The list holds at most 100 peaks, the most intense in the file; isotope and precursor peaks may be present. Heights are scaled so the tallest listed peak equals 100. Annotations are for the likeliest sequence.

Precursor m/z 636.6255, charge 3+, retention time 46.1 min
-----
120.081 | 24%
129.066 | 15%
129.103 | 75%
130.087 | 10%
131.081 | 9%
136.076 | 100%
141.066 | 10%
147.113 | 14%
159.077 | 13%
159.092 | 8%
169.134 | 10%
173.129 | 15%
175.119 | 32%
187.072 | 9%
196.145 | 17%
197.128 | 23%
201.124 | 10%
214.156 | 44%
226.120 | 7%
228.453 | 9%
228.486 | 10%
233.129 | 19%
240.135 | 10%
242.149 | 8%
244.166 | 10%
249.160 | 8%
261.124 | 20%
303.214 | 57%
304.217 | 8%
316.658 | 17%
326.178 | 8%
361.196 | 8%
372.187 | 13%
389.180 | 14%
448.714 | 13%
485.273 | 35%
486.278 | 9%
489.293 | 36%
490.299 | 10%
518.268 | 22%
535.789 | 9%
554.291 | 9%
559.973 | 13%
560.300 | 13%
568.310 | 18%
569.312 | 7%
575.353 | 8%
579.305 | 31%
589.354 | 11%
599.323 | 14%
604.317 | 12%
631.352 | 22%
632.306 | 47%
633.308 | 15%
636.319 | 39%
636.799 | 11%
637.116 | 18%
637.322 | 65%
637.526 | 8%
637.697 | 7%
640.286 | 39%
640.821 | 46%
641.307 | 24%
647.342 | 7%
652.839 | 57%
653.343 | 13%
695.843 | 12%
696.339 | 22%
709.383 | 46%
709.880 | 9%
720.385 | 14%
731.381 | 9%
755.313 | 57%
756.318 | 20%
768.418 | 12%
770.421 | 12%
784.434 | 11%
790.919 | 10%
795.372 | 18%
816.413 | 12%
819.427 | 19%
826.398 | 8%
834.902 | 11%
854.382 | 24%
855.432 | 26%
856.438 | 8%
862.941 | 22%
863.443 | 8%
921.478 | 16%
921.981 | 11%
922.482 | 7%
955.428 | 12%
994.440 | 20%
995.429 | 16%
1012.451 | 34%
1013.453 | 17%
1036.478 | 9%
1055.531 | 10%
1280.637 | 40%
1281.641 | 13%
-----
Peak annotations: b3-H2O++ (120.081); y1-H2O (129.103); y1-NH3 (130.087); immonium Y (136.076); y1 (147.113); immonium W (159.092); b3-NH3 (240.135); y2 (303.214); y2 M+1 (304.217); b6++ (316.658); b4 (372.187); b7-H2O++ (389.180); b8++ (448.714); b5 (485.273); b5 M+1 (486.278); y3 (489.293); y3 M+1 (490.299); b6-CH4SO (568.310); b6-CH4SO M+1 (569.312); a6 (604.317); b6 (632.306); b6 M+1 (633.308); y4 (640.286); y5 (755.313); y5 M+1 (756.318); b7 (795.372); y6 (854.382); y7 (955.428); y8-H2O (994.440); y8-NH3 (995.429); y8 (1012.451); y8 M+1 (1013.453); b10-H2O (1036.478)
Top hit: KGADIM[Oxidation]YTGTVDC[Trioxidation]WRK 0.90
PTMs: oxidation on M6 and trioxidation on C13 | Calculated mass: 1906.8553 Da | Error: -0.3 ppm | Intensity explained: 42% | Bond coverage: 12 of 15 | Precursor neutral mass: 1906.855 Da | Order taken from the database: K1-D4

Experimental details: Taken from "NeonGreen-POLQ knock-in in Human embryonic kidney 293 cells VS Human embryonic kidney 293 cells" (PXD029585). The sample analysed here came from Homo sapiens. Conditions of this sample: strain: HEK-293T; material: nuclear extract; extract: mNeonGreen-Trap immunoprecipitation. The digestion used trypsin. Run on Orbitrap Exploris 480, fragmented with HCD.